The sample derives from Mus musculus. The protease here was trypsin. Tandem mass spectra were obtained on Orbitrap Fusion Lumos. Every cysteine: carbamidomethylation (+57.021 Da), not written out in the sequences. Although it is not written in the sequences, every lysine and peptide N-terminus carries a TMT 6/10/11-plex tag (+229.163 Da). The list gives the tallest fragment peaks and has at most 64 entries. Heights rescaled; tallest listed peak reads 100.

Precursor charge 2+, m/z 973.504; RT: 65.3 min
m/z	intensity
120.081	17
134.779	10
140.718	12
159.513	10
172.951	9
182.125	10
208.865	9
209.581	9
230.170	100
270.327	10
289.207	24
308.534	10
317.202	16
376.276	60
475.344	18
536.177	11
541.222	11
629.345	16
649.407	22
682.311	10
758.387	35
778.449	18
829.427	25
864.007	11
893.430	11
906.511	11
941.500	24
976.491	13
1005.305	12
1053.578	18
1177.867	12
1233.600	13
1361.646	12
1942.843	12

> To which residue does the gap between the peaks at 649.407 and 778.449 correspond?
The spacing of 129.042 matches glutamate (E), whose residue mass is 129.043.

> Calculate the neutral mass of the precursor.
Neutral mass: 1944.993 Da; formula: (m/z − 1.00728) × 2.

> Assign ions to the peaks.
376.276 y1 +K; 475.344 y2 +V; 649.407 y4 +SS; 778.449 y5 +E; 906.511 y6 +Q; 1053.578 y7 +F; 317.202 b1 +S; 893.430 b6; 629.345 b4-CH4SO; 758.387 b5-CH4SO; 829.427 b6-CH4SO; 976.491 b7-CH4SO; 1233.600 b9-CH4SO; 289.207 a1; 941.500 parent-CH4SO^2; 120.081 imm(F); 230.170 cleaved tag

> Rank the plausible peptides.
SM(ox)TQEAFQESSVK - confident